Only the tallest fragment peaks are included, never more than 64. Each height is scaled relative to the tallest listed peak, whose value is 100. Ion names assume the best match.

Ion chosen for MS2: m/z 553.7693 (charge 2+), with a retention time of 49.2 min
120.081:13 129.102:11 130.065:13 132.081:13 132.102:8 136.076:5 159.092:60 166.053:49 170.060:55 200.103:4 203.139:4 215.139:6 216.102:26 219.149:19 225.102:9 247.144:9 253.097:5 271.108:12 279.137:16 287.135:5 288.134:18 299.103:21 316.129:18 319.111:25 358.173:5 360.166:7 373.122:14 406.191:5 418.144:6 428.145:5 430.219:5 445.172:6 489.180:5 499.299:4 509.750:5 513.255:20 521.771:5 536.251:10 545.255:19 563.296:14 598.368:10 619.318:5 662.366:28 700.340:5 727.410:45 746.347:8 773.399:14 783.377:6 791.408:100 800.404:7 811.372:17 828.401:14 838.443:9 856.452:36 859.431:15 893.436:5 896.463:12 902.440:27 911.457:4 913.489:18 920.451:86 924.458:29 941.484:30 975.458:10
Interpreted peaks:
m/z 791.408: y7
m/z 920.451: y8
m/z 159.092: immonium W
m/z 166.053: y1
m/z 727.410: y7-CH4SO
m/z 856.452: y8-CH4SO
m/z 941.484: b8
m/z 924.458: b8-NH3
m/z 662.366: y6
m/z 902.440: y8-H2O
m/z 545.255: precursor-NH3++
m/z 913.489: a8
m/z 288.134: a2
m/z 316.129: b2
m/z 811.372: b7-NH3
m/z 279.137: y2
m/z 773.399: y7-H2O
m/z 563.296: y5
m/z 828.401: b7
m/z 598.368: y6-CH4SO
m/z 800.404: a7
m/z 215.139: y2-CH4SO
m/z 445.172: b3
m/z 521.771: precursor-CH4SO++
m/z 406.191: b7-NH3++
m/z 700.340: b5
m/z 499.299: y5-CH4SO
Sequences that fit:
  WEEVRGALM[Oxidation] [99%]
Elemental formula: C48H75N13O15S; Error: +1.3 ppm; Cleavages seen: 7 of 8; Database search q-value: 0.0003; Source protein: Thromboxane-A synthase (TBXAS1, P24557); Protein positions: 132-140; Precursor neutral mass: 1105.524 Da

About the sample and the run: Organism(s): Homo sapiens. Sample details: extract: HLA-I bound peptides (immunoprecipitation). Undigested sample; no protease applied. Spectra from Orbitrap Fusion Lumos, fragmentation method HCD.